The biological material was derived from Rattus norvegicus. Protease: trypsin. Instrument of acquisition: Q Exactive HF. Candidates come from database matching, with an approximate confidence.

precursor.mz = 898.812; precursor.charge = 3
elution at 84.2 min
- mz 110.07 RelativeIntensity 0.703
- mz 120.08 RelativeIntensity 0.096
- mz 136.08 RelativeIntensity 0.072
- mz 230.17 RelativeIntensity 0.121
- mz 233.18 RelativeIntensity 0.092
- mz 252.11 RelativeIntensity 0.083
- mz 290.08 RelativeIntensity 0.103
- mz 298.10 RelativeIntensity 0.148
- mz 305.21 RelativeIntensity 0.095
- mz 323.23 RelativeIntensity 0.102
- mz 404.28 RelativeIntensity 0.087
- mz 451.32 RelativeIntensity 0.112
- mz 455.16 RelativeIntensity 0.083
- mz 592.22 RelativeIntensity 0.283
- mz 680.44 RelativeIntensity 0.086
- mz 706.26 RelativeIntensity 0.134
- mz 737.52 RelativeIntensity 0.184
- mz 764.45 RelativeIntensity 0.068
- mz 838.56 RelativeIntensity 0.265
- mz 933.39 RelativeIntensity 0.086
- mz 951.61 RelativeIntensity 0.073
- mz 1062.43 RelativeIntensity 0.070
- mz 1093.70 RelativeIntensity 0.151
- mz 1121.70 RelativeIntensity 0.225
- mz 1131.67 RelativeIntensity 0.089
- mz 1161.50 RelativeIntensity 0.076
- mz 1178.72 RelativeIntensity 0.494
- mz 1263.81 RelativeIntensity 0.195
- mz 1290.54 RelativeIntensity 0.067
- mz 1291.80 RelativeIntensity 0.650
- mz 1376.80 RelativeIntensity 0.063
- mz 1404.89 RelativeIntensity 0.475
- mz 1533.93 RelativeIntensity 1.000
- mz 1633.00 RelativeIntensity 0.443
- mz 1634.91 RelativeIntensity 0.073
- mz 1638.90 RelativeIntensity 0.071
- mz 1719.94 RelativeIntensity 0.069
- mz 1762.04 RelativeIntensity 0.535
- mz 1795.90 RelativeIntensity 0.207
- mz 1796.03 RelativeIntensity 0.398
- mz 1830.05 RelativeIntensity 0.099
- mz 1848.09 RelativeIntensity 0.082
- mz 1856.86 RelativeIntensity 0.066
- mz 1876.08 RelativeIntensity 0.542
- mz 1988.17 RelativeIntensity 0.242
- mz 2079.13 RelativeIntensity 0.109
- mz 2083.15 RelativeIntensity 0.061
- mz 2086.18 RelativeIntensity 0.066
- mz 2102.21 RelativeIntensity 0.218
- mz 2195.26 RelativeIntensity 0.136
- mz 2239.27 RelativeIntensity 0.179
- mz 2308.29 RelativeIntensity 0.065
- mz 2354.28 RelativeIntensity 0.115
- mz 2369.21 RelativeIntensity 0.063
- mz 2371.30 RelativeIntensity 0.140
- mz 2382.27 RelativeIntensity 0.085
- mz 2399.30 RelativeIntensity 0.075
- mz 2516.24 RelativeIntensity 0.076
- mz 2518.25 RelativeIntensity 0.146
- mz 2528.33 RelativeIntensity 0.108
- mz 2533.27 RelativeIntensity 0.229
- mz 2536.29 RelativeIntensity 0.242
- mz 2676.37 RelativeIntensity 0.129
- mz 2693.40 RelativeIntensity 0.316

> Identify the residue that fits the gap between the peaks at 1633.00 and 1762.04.
The observed gap, 129.04, agrees with the residue mass of glutamate (E), 129.04.

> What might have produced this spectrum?
[+304.2071]-K[+304.2071]TPWGIIEVENLNHC[+57.0215]EF, almost certain

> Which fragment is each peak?
y3 (455.16); y4 (592.22); y5 (706.26); y7 (933.39); y8 (1062.43); y9 (1161.50); y10 (1290.54); y15 (1856.86); b1 (737.52); b2 (838.56); b4 (1121.70); b5 (1178.72); b6 (1291.80); b7 (1404.89); b8 (1533.93); b9 (1633.00); b10 (1762.04); b11 (1876.08); b13-NH3 (2086.18); a4 (1093.70); a6 (1263.81); a11 (1848.09); internal NH (252.11); internal C[+57.0215]E (290.08); internal HC[+57.0215] (298.10); imm H (110.07); imm F (120.08); whole tag (305.21)